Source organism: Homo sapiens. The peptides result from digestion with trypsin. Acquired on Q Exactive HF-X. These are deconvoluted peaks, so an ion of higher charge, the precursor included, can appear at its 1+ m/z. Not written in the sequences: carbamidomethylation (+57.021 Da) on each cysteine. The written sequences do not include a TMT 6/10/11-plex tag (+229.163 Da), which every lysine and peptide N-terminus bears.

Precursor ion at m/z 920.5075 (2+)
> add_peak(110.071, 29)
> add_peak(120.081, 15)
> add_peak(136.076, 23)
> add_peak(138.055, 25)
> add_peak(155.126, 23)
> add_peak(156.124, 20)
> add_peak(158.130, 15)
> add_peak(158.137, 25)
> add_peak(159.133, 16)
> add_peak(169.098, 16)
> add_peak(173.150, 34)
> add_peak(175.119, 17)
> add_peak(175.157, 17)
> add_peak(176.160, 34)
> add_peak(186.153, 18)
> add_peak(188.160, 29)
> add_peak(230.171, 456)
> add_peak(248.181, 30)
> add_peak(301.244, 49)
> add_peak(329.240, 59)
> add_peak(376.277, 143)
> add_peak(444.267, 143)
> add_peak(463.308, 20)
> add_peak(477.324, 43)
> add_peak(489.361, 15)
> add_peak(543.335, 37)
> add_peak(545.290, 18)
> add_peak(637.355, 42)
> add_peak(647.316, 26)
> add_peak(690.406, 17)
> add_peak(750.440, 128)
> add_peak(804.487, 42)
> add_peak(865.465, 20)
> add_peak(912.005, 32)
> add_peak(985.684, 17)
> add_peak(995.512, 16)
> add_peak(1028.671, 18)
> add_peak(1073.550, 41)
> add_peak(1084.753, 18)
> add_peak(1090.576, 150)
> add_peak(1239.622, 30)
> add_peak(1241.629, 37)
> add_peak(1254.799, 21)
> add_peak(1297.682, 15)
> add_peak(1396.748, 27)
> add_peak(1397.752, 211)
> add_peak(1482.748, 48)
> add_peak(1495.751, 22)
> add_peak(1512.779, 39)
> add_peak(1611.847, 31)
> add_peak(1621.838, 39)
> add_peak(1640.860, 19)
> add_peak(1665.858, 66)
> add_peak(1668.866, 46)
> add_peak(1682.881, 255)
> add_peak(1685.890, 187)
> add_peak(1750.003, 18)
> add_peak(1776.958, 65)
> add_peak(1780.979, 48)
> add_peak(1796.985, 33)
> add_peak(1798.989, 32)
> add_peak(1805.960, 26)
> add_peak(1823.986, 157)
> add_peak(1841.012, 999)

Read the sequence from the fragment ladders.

Precursor at m/z 920.5075 and 2+, hence neutral mass 1839.000 Da.

y ladder, read from the C-terminal end, beginning with water plus a proton (19.018):
y1 376.277: +357.259 = K(+229.16)
y2 477.324: +101.047 = T
y3 637.355: +160.031 = C(+57.02)
y4 750.440: +113.085 = L/I
y5 865.465: +115.025 = D
y 1297.682: +432.217 = an unresolved gap
y 1396.748: +99.066 = V
What remains between the final y ion and the whole peptide (MH+)? 443.26 = possibly D + V, after taking off the terminal +229.16

Reading the b ions from the N-terminus, with a proton (1.007) as the start:
b1 329.240: +328.233 = V with the terminal +229.16
b2 444.267: +115.027 = D
b3 543.335: +99.068 = V
b4 690.406: +147.071 = F
b 1090.576: +400.170 = an unresolved gap

From b 690.406, y 865.465 and the neutral mass: 285.14 = possibly E + R, or V + W

That gives VDVF<gap 285.14>DLCTK; these steps do not settle the rest. Leu and Ile weigh the same, so both are written L.

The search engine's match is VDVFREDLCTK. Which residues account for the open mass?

The gap of 285.14 is RE, calculated 285.144.
Calculated mass 1838.997 Da; observed 1839.000 Da.

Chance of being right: 99%
Fragment assignments:
  120.08 Imm-F
  230.17 whole tag
  301.24 a(1)+
  329.24 b(1)+
  376.28 y(1)+
  444.27 b(2)+
  477.32 y(2)+
  543.34 b(3)+
  637.36 y(3)+
  690.41 b(4)+
  750.44 y(4)+
  865.47 y(5)+
  1073.55 b(7)-NH3+
  1090.58 b(7)+
  1297.68 y(8)+
  1396.75 y(9)+